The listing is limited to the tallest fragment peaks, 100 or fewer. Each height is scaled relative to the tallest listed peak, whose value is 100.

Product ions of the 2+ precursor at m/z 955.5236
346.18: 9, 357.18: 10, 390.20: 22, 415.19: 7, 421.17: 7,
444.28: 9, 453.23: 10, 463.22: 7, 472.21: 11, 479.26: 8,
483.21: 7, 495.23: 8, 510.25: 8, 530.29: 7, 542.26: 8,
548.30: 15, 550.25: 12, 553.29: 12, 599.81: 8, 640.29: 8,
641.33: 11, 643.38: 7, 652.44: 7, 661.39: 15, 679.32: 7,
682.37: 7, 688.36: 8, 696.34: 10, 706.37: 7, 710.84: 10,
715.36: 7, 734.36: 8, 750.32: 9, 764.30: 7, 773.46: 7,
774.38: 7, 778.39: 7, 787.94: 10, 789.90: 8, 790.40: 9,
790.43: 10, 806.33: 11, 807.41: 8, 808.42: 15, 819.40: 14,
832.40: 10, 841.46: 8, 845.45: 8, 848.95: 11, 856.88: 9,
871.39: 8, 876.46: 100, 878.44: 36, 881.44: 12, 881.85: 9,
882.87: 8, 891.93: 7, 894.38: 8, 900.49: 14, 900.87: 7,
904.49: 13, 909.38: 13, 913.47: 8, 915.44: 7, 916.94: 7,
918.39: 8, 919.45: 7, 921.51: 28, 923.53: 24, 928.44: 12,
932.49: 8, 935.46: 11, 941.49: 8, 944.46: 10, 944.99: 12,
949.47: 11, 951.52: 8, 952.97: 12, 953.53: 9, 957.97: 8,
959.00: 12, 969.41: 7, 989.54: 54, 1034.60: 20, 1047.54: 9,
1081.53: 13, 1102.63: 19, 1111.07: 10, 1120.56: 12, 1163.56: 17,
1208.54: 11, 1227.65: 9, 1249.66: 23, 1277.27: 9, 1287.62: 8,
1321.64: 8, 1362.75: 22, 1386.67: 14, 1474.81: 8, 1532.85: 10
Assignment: TLYGLLM[+15.9949]LLPQQSAAFK (confidence 90%)
Explained intensity: 31%
Bond coverage: 7 of 16
Order not shown by the fragments: T1-Y3, G4-L5, P10-S13, A14-K17
Labelled peaks: 415.19 is int QQSA, 530.29 is b5-H2O, 548.30 is b5, 643.38 is b6-H2O, 661.39 is b6, 808.42 is b7, 876.46 is y8, 921.51 is b8, 923.53 is precursor-CH4SO²⁺, 989.54 is y9, 1034.60 is b9, 1102.63 is y10, 1249.66 is y11, 1362.75 is y12, 1474.81 is b13, 1532.85 is y14

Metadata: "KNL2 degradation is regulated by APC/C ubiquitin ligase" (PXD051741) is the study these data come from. The sample material stems from Arabidopsis thaliana. Conditions of this sample: extract: IgG bead affinity purification, in-gel tryptic digest. Proteins were cut into peptides with trypsin. Run on maXis.